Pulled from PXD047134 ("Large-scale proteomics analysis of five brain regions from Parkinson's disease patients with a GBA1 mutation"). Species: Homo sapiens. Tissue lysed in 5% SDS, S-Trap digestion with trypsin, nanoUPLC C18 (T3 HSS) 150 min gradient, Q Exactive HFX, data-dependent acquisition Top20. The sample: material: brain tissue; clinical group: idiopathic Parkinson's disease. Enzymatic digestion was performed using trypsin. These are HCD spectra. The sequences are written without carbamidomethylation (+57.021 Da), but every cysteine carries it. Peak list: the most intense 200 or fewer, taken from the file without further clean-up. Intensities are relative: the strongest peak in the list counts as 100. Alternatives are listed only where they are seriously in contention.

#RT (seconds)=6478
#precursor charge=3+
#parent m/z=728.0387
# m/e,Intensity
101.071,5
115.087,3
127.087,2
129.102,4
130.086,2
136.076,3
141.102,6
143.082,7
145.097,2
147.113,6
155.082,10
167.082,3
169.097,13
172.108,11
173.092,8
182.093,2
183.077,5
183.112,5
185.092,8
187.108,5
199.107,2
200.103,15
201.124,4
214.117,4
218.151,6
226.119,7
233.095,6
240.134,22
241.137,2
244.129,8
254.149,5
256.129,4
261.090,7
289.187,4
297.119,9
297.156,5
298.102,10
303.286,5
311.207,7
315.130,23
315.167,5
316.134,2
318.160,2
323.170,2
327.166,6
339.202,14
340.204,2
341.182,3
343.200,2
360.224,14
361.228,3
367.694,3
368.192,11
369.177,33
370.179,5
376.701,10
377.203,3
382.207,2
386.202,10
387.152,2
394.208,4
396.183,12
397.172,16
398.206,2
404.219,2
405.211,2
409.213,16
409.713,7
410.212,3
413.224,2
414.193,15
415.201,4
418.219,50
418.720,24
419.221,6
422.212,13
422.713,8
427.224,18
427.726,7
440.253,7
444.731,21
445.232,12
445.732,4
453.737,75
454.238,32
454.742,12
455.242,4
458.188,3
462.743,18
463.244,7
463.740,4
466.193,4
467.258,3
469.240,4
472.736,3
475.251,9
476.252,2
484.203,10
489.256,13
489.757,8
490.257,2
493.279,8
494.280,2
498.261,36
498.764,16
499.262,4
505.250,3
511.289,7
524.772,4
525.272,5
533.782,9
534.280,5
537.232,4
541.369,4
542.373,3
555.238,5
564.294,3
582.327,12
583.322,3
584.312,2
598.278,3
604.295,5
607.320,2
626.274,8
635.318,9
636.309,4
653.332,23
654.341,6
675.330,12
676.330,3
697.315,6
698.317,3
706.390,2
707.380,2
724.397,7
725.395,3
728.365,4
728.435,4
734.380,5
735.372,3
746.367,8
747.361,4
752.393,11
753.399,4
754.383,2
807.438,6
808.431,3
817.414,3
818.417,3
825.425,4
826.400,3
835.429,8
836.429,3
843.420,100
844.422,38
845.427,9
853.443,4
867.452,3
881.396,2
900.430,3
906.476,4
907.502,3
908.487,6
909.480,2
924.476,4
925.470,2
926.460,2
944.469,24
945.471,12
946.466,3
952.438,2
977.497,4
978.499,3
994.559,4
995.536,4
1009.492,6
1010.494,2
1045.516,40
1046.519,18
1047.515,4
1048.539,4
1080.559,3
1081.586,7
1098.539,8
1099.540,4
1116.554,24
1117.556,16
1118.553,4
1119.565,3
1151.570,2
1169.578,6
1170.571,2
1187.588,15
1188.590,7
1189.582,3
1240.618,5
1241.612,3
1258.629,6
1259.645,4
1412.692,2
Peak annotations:
147.113	y1 +K
218.151	y2 +A
289.187	y3 +A
145.097	y3²⁺
360.224	y4 +A
475.251	y5 +D
604.295	y6 +E
675.330	y7 +A
746.367	y8 +A
843.420	y9 +P
422.212	y9²⁺
944.469	y10 +T
472.736	y10²⁺
1045.516	y11 +T
1116.554	y12 +A
1187.588	y13 +A
1258.629	y14 +A
200.103	b2 +QA
315.130	b3 +D
752.393	b8
853.443	b9 +T
924.476	b10 +A
129.102	y1-H2O
130.086	y1-NH3
201.124	y2-NH3
343.200	y4-NH3
826.400	y9-NH3
926.460	y10-H2O
1098.539	y12-H2O
1169.578	y13-H2O
1240.618	y14-H2O
1412.692	y16-H2O
182.093	b2-H2O
183.077	b2-NH3
297.119	b3-H2O
298.102	b3-NH3
396.183	b4-H2O
397.172	b4-NH3
635.318	b7-H2O
734.380	b8-H2O
735.372	b8-NH3
835.429	b9-H2O
906.476	b10-H2O
977.497	b11-H2O
1048.539	b12-H2O
101.071	a1
172.108	a2
724.397	a8
115.087	AA-CO internal
141.102	PA-CO internal
143.082	AA internal
155.082	TA-H2O internal
169.097	PA internal
173.092	TA internal
199.107	TP internal
214.117	AAA internal
226.119	TAA-H2O internal
240.134	PAA internal
244.129	TAA internal
315.167	TAAA internal
339.202	VPAA internal
341.182	TPAA internal
369.177	PAAE internal
387.152	AAED internal
440.253	PAAVT internal
484.203	PAAED internal
511.289	PAAVTA internal
555.238	PAAEDA internal
241.137	PAA internal isotope
316.134	b3 isotope
340.204	VPAA internal isotope
361.228	y4 isotope
370.179	PAAE internal isotope
422.713	y9²⁺ isotope
476.252	y5 isotope
676.330	y7 isotope
725.395	a8 isotope
753.399	b8 isotope
836.429	b9-H2O isotope
844.422	y9 isotope
845.427	y9 2nd isotope
945.471	y10 isotope
946.466	y10 2nd isotope
978.499	b11-H2O isotope
1046.519	y11 isotope
1047.515	y11 2nd isotope
1099.540	y12-H2O isotope
1117.556	y12 isotope
1118.553	y12 2nd isotope
1119.565	y12 3rd isotope
1188.590	y13 isotope
1241.612	y14-H2O isotope
Likeliest peptide: QADVPAAVTAAAATTPAAEDAAAK (confident)
Formula: C92H152N26O35 | Share of listed intensity explained: 52% | Bonds covered: 18 of 23 | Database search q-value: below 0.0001 | From protein: Neuromodulin (GAP43, P17677) | Residues: 167-190 | Measured neutral mass: 2181.094 Da | Residues whose order the peaks leave open: Q1-A2, V4-V8